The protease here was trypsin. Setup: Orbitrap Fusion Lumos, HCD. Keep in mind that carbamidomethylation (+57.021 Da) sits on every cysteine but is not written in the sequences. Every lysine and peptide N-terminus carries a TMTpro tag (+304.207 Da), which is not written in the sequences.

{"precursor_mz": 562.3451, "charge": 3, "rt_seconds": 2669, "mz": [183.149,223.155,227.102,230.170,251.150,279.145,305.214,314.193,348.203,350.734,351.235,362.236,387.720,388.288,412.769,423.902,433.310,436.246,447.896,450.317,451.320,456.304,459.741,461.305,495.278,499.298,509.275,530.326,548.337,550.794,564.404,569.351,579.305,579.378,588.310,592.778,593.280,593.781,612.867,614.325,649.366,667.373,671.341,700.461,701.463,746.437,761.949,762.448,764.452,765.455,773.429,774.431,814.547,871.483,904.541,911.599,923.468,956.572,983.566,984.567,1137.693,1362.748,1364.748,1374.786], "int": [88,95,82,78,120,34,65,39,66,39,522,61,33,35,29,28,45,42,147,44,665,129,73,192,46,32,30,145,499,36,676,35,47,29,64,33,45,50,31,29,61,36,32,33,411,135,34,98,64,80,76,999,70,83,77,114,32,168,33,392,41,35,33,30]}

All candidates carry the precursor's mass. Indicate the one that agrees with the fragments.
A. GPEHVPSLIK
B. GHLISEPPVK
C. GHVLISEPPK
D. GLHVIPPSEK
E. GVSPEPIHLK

The answer is E, GVSPEPIHLK. The b and y ions that match come to 3 for A, 3 for B, 4 for C, 5 for D and 16 for E.

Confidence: very high
Fragment matches: 223.155 = int. IH-CO | 227.102 = int. PE | 251.150 = int. IH | 305.214 = intact tag | 348.203 = int. PIH | 351.235 = y(3)²⁺ | 362.236 = b(1) | 433.310 = a(2) | 451.320 = y(1) | 456.304 = y(5)²⁺ | 461.305 = b(2) | 530.326 = b(3)-H2O | 548.337 = b(3) | 564.404 = y(2) | 569.351 = y(7)²⁺ | 612.867 = y(8)²⁺ | 701.463 = y(3) | 746.437 = a(5) | 774.431 = b(5) | 814.547 = y(4) | 871.483 = b(6) | 911.599 = y(5) | 956.572 = a(7) | 984.567 = b(7) | 1137.693 = y(7)